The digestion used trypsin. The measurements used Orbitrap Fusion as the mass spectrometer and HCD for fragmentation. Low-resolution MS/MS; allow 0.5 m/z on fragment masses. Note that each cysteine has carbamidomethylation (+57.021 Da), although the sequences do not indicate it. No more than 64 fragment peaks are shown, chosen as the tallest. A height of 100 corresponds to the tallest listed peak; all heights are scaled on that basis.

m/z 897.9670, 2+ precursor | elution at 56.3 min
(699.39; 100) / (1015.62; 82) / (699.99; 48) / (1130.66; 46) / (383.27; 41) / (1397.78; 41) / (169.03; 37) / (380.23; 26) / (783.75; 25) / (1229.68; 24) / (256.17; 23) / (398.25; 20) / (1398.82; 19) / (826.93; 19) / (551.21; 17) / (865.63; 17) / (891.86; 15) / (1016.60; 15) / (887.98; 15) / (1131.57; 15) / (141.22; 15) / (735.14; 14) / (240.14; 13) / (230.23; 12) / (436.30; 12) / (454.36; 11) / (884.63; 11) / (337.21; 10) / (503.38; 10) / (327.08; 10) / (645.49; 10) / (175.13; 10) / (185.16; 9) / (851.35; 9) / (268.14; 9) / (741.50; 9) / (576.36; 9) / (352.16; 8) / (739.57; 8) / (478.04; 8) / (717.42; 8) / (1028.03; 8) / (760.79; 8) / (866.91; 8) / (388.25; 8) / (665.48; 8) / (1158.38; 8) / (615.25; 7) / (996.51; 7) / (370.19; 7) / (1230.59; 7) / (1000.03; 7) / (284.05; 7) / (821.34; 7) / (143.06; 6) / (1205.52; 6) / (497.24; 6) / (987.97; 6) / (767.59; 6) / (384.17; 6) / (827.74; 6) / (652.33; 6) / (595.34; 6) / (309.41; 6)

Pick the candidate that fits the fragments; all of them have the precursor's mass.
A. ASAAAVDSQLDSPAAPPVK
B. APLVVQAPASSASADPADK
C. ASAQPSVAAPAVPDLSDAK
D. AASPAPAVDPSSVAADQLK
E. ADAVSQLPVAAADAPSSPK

D, sequence AASPAPAVDPSSVAADQLK. Count of matched b and y ions: 2 for A, 1 for B, 2 for C, 17 for D and 0 for E.

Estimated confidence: 0.99
Assigned peaks: y3 at 388.25, y4 at 503.38, y6 at 645.49, y10 at 1015.62, y11 at 1130.66, y12 at 1229.68, y12++ at 615.25, y14 at 1397.78, y14++ at 699.39, y15++ at 735.14, y16++ at 783.75, y17++ at 826.93, b2 at 143.06, b3 at 230.23, b4 at 327.08, b5 at 398.25, b8 at 665.48, b4-H2O at 309.41, b5-H2O at 380.23, y10 isotope at 1016.60, y11 isotope at 1131.57, y12 isotope at 1230.59, y14 isotope at 1398.82